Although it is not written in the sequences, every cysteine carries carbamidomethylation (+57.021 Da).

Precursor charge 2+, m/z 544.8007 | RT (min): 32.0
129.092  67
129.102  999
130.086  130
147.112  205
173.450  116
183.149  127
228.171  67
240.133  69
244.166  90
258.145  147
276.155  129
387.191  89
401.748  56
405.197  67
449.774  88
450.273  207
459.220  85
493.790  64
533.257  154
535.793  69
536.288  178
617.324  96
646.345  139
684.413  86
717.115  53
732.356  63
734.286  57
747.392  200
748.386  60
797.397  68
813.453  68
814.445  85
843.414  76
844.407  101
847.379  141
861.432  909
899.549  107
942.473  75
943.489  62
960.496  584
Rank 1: KVNTLQEEK - 0.99
PTMs: none | Molecular formula: C46H81N13O17 | Theoretical neutral mass: 1087.5873 Da | Bonds covered: 8 of 8 | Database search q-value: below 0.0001 | Source protein: Zinc finger and BTB domain-containing protein 24 (ZBTB24, O43167) | Precursor neutral mass: 1087.587 Da | Stretches of unproven order: none
Annotated peaks: 129.102 -> y1-H2O | 130.086 -> y1-NH3 | 147.112 -> y1 | 228.171 -> b2 | 258.145 -> y2-H2O | 276.155 -> y2 | 387.191 -> y3-H2O | 405.197 -> y3 | 533.257 -> y4 | 535.793 -> prec-H2O 2+ | 536.288 -> prec-NH3 2+ | 646.345 -> y5 | 684.413 -> b6 | 747.392 -> y6 | 813.453 -> b7 | 843.414 -> y7-H2O | 844.407 -> y7-NH3 | 861.432 -> y7 | 942.473 -> b8 | 943.489 -> y8-NH3 | 960.496 -> y8

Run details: This sample is of Homo sapiens origin. Enzyme: trypsin. Measured on Orbitrap Fusion (HCD).